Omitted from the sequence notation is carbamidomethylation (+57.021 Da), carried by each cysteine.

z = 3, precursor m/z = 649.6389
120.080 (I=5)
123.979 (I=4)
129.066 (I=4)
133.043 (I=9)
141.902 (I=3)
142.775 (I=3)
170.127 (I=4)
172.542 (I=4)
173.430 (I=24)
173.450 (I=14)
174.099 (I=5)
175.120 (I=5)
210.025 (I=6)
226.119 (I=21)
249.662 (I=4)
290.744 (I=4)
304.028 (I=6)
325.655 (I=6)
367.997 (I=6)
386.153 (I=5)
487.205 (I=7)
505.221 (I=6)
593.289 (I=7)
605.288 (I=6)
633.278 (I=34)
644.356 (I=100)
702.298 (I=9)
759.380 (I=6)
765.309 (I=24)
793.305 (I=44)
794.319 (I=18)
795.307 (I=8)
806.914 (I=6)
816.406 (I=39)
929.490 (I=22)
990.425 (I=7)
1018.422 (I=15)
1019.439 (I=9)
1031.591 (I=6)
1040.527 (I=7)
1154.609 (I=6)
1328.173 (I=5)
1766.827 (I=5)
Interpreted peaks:
- 175.120: y1 +R
- 644.356: y5
- 759.380: y6 +D
- 816.406: y7 +G
- 929.490: y8 +I
- 1154.609: y10 +PQ
- 505.221: b4
- 633.278: b5 +Q
- 793.305: b6 +C
- 1018.422: b8 +PQ
- 1040.527: y9-17
- 487.205: b4-18
- 605.288: a5
- 990.425: a8
- 226.119: int PQ
- 386.153: int QCP
- 133.043: Imm-C(cam)
Match: RSCTQCPQIGDPCIVR
Match confidence: 0.99
Also possible: nothing close
Elemental formula: C77H131N27O26S3; Monoisotopic mass: 1945.8921 Da; Share of listed intensity explained: 63%; Protein match: Tudor domain-containing protein 6 (Tdrd6, P61407)

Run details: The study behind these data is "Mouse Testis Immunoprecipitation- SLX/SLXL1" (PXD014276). Sample organism: Mus musculus. Recorded for this sample: material: testis lysate; treatment: SLX/SLXL1 antibody immunoprecipitation. Proteolysis was carried out with trypsin. Fragmentation = HCD.